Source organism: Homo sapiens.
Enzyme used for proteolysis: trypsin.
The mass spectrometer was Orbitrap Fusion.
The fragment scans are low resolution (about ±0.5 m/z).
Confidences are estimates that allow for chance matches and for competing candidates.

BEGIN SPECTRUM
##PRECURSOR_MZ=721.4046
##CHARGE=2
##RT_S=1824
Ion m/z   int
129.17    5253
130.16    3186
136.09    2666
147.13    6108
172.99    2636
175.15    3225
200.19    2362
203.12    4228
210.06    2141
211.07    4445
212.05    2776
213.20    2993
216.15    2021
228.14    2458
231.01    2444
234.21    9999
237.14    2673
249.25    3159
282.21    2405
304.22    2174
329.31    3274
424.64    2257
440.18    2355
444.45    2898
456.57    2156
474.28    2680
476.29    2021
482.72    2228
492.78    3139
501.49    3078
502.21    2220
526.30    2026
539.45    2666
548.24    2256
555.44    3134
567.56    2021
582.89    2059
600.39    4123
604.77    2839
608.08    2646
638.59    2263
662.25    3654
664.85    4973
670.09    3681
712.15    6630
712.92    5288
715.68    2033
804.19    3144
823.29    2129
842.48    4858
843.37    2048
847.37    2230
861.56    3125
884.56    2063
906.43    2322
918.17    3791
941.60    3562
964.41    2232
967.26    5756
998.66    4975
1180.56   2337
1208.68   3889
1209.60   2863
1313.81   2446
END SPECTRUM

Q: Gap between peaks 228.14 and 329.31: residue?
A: Spacing 101.17 -> threonine (T), residue mass 101.05.

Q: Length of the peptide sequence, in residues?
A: 13 residues long.

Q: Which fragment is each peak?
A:
234.21: y2
712.15: parent-H2O++
147.13: y1
129.17: y1-H2O
998.66: b9
664.85: y12++
842.48: b7
211.07: b2-NH3
600.39: y6
1208.68: b11
941.60: b8
329.31: b3
492.78: y9++
501.49: y5
444.45: y4
1209.60: b11 isotope
608.08: y11++
228.14: b2
200.19: a2
440.18: b4-H2O
843.37: b7 isotope
216.15: y2-H2O

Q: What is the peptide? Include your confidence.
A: LNTEIRDVGPLSK, probability 99%

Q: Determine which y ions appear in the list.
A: y1, y2, y4, y5, y6, y9, y11 and y12.